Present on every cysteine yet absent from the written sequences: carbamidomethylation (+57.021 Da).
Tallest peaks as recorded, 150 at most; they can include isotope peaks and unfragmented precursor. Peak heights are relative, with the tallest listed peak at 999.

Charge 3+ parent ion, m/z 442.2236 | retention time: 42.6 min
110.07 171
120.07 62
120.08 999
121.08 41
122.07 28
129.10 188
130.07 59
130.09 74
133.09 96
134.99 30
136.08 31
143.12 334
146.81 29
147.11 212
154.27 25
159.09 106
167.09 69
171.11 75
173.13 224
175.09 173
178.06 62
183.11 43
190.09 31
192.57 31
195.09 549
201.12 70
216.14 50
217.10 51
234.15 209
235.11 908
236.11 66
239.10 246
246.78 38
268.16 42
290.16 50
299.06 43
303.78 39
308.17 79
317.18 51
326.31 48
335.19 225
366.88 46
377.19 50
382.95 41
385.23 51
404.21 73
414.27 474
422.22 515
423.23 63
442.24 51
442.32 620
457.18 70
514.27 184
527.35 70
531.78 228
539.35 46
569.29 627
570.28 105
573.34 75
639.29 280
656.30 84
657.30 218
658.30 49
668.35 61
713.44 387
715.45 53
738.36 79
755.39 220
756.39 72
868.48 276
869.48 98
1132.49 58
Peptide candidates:
- DFGHLSVFSTSK	very strong
Modified residues: none | Calculated monoisotopic mass: 1323.6459 Da | Intensity explained: 64% | Bonds covered: 9 of 11 | Protein: Acyl-CoA (8-3)-desaturase (FADS1, O60427) | Residues: 180-191 | Species: Homo sapiens
Identified fragments: 120.08 = imm F; 235.11 = a2; 569.29 = y5; 195.09 = GH internal; 422.22 = y4; 639.29 = b6-H2O; 868.48 = y8; 531.78 = y10++; 335.19 = y3; 173.13 = LS-CO internal; 755.39 = y7; 657.30 = b6; 147.11 = y1; 234.15 = y2; 129.10 = y1-H2O; 110.07 = imm H; 159.09 = y3-H2O++; 869.48 = y8 iso1; 308.17 = GHL internal; 738.36 = b7-H2O; 130.09 = y1-NH3; 404.21 = y4-H2O; 756.39 = y7 iso1; 201.12 = LS internal; 457.18 = b4; 167.09 = GH-CO internal; 236.11 = a2 iso1; 423.23 = y4 iso1; 668.35 = y6; 317.18 = y3-H2O; 216.14 = y2-H2O; 658.30 = b6 iso1; 183.11 = LS-H2O internal; 121.08 = imm F iso1

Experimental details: Biological source: Homo sapiens. The spectra were recorded with HCD fragmentation.